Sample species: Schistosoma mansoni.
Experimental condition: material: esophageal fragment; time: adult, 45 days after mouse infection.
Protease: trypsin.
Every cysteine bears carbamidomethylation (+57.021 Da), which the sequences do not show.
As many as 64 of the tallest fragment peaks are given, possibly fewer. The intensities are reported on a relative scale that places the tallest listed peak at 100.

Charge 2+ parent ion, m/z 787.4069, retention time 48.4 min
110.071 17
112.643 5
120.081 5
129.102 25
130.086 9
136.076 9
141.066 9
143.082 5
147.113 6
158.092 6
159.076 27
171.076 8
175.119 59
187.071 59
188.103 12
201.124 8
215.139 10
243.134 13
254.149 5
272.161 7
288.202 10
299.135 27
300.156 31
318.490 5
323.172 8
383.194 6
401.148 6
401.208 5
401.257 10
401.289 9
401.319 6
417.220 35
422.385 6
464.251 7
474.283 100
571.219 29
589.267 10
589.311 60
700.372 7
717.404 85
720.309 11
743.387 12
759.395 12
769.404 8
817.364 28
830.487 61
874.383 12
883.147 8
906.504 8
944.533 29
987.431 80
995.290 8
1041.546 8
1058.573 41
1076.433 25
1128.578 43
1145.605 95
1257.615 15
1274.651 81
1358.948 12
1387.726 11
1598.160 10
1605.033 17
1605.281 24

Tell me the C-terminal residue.
Arginine (R).

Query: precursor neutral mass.
First m/z − 1.00728, then × 2: 1572.799 Da.

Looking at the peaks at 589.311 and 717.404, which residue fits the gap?
The match is lysine (K): gap 128.093, residue mass 128.095.

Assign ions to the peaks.
| m/z | ion |
|---|---|
| 158.092 | y1-NH3 |
| 159.076 | a2 |
| 175.119 | y1 |
| 187.071 | b2 |
| 215.139 | int(EL-CO) |
| 243.134 | int(EL) |
| 272.161 | a3 |
| 288.202 | y2 |
| 300.156 | b3 |
| 464.251 | y7-NH3(2+) |
| 474.283 | y3 |
| 589.311 | y4 |
| 700.372 | y5-NH3 |
| 717.404 | y5 |
| 830.487 | y6 |
| 944.533 | y7 |
| 1041.546 | y8-NH3 |
| 1058.573 | y8 |
| 1128.578 | y9-NH3 |
| 1145.605 | y9 |
| 1257.615 | y10-NH3 |
| 1274.651 | y10 |
| 1387.726 | y11 |

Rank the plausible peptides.
GELESNNIKDWIR
Chance of being right: 90%

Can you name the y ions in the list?
y1, y2, y3, y4, y5, y6, y7, y8, y9, y10 and y11.

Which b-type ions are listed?
b2 and b3.

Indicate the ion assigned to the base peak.
The peak at m/z 474.283 is the ion y3, which here means the last 3 residues (WIR), charge 1+.